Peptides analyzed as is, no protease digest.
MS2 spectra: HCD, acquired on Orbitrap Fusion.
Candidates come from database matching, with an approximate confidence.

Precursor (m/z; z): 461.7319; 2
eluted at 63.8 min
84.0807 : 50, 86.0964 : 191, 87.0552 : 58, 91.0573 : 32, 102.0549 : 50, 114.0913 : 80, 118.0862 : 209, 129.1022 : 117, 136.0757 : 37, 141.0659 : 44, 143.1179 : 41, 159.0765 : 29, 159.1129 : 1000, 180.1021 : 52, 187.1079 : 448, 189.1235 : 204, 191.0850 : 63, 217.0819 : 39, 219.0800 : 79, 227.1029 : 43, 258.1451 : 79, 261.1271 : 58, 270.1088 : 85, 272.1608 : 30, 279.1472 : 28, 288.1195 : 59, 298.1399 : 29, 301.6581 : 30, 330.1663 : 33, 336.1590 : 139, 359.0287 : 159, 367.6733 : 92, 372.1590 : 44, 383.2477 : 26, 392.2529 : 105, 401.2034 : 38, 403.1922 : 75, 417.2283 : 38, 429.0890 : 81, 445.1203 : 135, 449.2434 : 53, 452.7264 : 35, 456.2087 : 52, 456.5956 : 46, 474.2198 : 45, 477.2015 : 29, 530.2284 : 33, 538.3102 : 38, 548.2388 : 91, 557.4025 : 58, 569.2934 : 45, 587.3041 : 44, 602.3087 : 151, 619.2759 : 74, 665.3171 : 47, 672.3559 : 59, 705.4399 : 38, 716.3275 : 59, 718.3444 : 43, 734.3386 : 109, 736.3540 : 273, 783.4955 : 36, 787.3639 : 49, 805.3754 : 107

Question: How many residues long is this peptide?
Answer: 9 residues in total.

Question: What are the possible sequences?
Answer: SVASEIM[+15.9949]AV [very high]

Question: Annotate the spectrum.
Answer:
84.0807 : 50 ?, 86.0964 : 191 immonium L/I, 87.0552 : 58 ?, 91.0573 : 32 ?, 102.0549 : 50 immonium E, 114.0913 : 80 ?, 118.0862 : 209 y1, 129.1022 : 117 ?, 136.0757 : 37 ?, 141.0659 : 44 int(AS-18), 143.1179 : 41 ?, 159.0765 : 29 int(AS), 159.1129 : 1000 a2, 180.1021 : 52 ?, 187.1079 : 448 b2, 189.1235 : 204 y2, 191.0850 : 63 int(M[+15.9949]A-28), 217.0819 : 39 int(SE), 219.0800 : 79 int(M[+15.9949]A), 227.1029 : 43 ?, 258.1451 : 79 b3, 261.1271 : 58 int(IM[+15.9949]), 270.1088 : 85 int(ASE-18), 272.1608 : 30 y3-64, 279.1472 : 28 ?, 288.1195 : 59 int(ASE), 298.1399 : 29 ?, 301.6581 : 30 ?, 330.1663 : 33 int(SEI), 336.1590 : 139 y3, 359.0287 : 159 ?, 367.6733 : 92 ?, 372.1590 : 44 ?, 383.2477 : 26 ?, 392.2529 : 105 ?, 401.2034 : 38 int(ASEI), 403.1922 : 75 ?, 417.2283 : 38 ?, 429.0890 : 81 ?, 445.1203 : 135 ?, 449.2434 : 53 y4, 452.7264 : 35 precursor-18^2, 456.2087 : 52 b5-18, 456.5956 : 46 ?, 474.2198 : 45 b5, 477.2015 : 29 int(SEIM[+15.9949]), 530.2284 : 33 ?, 538.3102 : 38 ?, 548.2388 : 91 ?, 557.4025 : 58 ?, 569.2934 : 45 b6-18, 587.3041 : 44 b6, 602.3087 : 151 ?, 619.2759 : 74 ?, 665.3171 : 47 y6, 672.3559 : 59 y7-64, 705.4399 : 38 ?, 716.3275 : 59 b7-18, 718.3444 : 43 y7-18, 734.3386 : 109 b7, 736.3540 : 273 y7, 783.4955 : 36 ?, 787.3639 : 49 b8-18, 805.3754 : 107 b8

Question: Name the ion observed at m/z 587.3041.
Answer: The annotation at m/z 587.3041 is b6, which stands for the first 6 residues (SVASEI), charge 1+.

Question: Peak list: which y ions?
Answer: y1, y2, y3, y4, y6 and y7.

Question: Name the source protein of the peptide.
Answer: C-1-tetrahydrofolate synthase, cytoplasmic (MTHFD1, P11586), residues 564 to 572.

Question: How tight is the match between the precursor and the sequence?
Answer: That is an error of +1.6 ppm, since the calculated m/z is 461.7311.